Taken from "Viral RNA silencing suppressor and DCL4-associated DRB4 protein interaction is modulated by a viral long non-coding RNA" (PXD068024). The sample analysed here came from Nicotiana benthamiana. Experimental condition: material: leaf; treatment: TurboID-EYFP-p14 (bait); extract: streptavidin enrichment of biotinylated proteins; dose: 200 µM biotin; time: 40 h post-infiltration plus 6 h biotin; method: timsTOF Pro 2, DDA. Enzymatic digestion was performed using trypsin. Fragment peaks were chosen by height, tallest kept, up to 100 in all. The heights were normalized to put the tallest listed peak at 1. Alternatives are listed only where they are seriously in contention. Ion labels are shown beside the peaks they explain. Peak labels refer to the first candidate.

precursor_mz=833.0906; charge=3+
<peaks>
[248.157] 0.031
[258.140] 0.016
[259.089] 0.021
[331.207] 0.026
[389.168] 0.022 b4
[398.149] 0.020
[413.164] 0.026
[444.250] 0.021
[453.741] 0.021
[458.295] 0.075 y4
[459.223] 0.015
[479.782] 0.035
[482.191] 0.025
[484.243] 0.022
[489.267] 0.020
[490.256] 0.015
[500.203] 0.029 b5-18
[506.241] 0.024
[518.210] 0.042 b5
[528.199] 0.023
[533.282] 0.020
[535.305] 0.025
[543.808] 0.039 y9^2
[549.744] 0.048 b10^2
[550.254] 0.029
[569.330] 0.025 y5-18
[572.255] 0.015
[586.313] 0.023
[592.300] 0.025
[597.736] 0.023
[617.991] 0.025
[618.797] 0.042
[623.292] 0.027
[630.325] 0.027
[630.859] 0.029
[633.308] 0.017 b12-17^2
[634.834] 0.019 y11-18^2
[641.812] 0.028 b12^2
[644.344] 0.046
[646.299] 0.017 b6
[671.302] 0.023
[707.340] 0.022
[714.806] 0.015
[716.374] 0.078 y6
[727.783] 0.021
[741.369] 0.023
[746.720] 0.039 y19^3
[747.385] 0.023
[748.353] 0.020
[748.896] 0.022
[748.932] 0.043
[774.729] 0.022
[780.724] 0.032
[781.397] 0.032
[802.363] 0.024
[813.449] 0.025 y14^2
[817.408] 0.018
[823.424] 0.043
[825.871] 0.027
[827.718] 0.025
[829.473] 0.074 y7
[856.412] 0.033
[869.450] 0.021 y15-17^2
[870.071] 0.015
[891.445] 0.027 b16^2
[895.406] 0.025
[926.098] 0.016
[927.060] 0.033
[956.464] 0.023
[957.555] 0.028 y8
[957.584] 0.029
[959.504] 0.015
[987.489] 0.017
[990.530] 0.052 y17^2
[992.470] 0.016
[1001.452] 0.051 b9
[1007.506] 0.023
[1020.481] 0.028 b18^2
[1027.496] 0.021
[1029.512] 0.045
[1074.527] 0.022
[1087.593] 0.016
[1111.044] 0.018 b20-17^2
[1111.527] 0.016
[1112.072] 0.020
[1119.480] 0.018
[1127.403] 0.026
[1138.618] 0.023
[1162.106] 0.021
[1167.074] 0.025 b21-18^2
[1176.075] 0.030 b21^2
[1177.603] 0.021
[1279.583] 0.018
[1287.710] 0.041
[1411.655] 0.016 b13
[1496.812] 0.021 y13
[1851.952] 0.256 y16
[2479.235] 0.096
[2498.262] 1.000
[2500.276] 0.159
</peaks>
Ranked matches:
1) SATEEKPEEPIAEEKLEEPTLK 0.99
Modified residues: none; Chemical formula: C108H177N25O42; Monoisotopic mass: 2496.2483 Da; Error: +0.7 ppm; Bonds covered: 14 of 21; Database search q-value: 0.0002; Precursor neutral mass: 2496.250 Da